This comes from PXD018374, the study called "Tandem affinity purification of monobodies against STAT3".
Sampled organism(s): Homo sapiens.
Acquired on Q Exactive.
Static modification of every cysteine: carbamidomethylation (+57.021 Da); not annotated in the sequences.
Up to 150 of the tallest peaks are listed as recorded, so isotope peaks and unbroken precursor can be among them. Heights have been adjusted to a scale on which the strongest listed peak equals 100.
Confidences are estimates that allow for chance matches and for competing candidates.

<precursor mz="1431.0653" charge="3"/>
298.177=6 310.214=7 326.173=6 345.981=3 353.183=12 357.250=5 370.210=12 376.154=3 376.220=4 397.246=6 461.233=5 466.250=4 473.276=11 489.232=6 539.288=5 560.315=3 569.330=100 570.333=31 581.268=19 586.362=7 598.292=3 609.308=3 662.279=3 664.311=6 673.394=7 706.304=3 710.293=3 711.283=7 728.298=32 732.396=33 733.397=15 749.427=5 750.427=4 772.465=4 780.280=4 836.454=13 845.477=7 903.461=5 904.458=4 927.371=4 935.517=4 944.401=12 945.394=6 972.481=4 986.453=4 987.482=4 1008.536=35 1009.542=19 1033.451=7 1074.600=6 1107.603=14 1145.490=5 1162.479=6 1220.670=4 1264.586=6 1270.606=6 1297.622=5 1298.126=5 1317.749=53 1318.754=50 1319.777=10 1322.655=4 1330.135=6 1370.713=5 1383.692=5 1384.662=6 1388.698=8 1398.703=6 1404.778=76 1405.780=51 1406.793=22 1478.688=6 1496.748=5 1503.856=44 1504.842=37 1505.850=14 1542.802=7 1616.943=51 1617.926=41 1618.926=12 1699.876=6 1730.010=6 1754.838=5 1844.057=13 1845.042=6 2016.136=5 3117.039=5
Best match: no reliable match
Neutral mass: 4290.174 Da